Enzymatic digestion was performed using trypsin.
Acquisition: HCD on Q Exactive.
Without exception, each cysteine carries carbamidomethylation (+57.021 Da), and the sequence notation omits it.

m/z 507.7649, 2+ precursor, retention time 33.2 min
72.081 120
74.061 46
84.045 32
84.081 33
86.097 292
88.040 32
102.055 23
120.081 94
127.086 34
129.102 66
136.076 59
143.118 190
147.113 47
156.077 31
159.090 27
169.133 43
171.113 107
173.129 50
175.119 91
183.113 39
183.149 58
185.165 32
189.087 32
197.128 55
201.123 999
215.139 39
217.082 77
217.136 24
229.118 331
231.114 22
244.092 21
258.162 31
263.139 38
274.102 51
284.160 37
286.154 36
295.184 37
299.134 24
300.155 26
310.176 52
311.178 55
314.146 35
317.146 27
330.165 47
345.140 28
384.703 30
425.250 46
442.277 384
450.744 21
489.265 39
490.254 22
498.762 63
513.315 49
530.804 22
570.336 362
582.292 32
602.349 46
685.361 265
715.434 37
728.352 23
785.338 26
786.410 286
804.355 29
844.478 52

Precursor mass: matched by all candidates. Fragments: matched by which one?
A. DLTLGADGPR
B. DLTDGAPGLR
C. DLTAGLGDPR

B, namely DLTDGAPGLR.

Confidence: 99%
Matched peaks:
74.06  T immonium
86.10  L/I immonium
88.04  a1
143.12  internal-GL-CO
171.11  internal-GL
175.12  y1
189.09  internal-TD-CO
197.13  internal-LT-H2O
201.12  a2
215.14  internal-LT
217.08  internal-TD
229.12  b2
244.09  internal-DGA
274.10  internal-TDG
330.17  b3
345.14  internal-TDGA
384.70  y8-H2O 2+
425.25  y4-NH3
442.28  y4
498.76  precursor-H2O 2+
513.32  y5
570.34  y6
685.36  y7
786.41  y8